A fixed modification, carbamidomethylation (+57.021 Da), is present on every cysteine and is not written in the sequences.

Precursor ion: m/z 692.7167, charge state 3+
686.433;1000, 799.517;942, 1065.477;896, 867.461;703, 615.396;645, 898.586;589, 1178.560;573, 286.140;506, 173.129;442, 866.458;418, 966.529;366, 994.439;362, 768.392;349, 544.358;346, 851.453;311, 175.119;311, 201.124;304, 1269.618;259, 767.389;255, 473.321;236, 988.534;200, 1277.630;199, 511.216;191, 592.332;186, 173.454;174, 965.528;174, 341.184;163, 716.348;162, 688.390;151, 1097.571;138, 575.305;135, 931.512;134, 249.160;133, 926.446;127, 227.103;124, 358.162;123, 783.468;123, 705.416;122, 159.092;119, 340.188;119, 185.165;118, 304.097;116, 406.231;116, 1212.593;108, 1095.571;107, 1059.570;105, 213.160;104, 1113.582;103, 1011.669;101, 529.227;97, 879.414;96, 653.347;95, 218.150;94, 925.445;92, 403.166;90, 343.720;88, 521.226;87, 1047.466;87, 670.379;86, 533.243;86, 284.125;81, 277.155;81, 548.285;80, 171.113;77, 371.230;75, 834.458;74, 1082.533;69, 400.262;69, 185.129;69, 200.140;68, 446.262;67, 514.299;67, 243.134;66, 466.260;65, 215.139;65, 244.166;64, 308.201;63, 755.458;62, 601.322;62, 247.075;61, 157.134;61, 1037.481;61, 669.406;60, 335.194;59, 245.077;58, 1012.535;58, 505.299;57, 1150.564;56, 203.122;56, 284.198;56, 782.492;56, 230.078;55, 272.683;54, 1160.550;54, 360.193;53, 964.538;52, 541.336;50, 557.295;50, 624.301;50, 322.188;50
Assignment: KLETEDYDAIVLAAAGLKR
Confidence: almost certain
Alternative assignments: -
Modifications: none; Precursor mass error: +1.0 ppm; Matched intensity: 47%; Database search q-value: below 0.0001; Source protein: Porphobilinogen deaminase (hemC, Q8RFP5); Location: 158-176; Precursor neutral mass: 2075.128 Da
Assigned peaks: y7 686.433; y8 799.517; b9 1065.477; y6 615.396; y9 898.586; b10 1178.560; b8 994.439; y5 544.358; y1 175.119; y4 473.321; b11 1277.630; y18-H2O²⁺ 965.528; b6 716.348; int IV-CO 185.165; int IV 213.160; y10 1011.669; b7 879.414; y7²⁺ 343.720; b9-H2O 1047.466; b9²⁺ 533.243; b3 371.230; y8²⁺ 400.262; int AI 185.129; y3-NH3²⁺ 200.140; int LE 243.134; int LE-CO 215.139; y6²⁺ 308.201; b5 601.322; int AI-CO 157.134; a9 1037.481; y7-NH3 669.406; int ED 245.077; a10 1150.564; int AIV 284.198; y8-NH3 782.492; y5²⁺ 272.683; b10-H2O 1160.550
Looks chimeric with: IGDMVVNSLMFR, charge 2, m/z 691.35; its peaks: b2 171.113; b3 286.140; y2 322.188; y5 653.347; y6 767.389; y7 866.458

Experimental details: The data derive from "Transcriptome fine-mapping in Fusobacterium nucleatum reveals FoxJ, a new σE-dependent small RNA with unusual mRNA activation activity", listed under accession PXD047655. The sample material stems from Fusobacterium nucleatum subsp. nucleatum ATCC 23726. Recorded for this sample: strain: ATCC 23726; material: cells; genome: NZ_CP028109.1. Digestion protease: trypsin. Measured on Orbitrap Fusion (HCD).